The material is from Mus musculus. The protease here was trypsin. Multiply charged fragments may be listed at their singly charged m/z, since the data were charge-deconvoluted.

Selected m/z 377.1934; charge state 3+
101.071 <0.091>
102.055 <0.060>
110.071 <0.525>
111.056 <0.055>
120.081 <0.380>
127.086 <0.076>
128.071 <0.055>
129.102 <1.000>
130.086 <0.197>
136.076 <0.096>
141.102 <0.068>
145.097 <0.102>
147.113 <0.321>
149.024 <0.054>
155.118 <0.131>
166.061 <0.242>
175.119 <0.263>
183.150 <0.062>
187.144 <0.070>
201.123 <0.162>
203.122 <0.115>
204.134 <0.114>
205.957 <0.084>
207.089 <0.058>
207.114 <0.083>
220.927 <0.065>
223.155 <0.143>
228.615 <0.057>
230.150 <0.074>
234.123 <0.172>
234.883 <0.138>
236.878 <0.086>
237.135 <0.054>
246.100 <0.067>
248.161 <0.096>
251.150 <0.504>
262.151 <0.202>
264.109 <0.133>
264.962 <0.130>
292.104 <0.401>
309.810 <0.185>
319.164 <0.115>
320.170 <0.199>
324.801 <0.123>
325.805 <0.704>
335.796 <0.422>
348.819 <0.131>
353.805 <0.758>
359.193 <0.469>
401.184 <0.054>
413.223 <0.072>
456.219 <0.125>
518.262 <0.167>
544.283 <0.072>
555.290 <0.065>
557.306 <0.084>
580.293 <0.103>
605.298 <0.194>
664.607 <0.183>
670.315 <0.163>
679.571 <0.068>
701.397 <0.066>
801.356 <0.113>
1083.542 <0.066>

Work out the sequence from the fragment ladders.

Precursor neutral mass is 1128.558 Da (m/z 377.1934, charge state 3+).

y fragments, read from the C-terminus, starting with one water and one proton (19.018):
y1 147.113: +128.095 = K
y2 204.134: +57.021 = G
y3 319.164: +115.030 = D
y4 456.219: +137.055 = H
y5 555.290: +99.071 = V
y6 670.315: +115.025 = D
y7 801.356: +131.041 = M
Last y ion to MH+: 328.21 = a gap (residues unknown)

Together the steps give [328.21]MDVHDGK, with each open stretch written as its mass.

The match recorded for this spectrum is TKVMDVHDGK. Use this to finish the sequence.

328.21: TKV, 328.211 by calculation
Total: 1128.560 Da calculated, 1128.558 Da from the precursor.

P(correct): 99%
Labelled peaks: 147.113 is y1 +K, 204.134 is y2 +G, 319.164 is y3 +D, 456.219 is y4 +H, 228.615 is y4 2+, 555.290 is y5 +V, 670.315 is y6 +D, 801.356 is y7 +M, 401.184 is y7 2+, 230.150 is b2 +TK, 129.102 is y1-H2O, 130.086 is y1-NH3, 110.071 is imm. H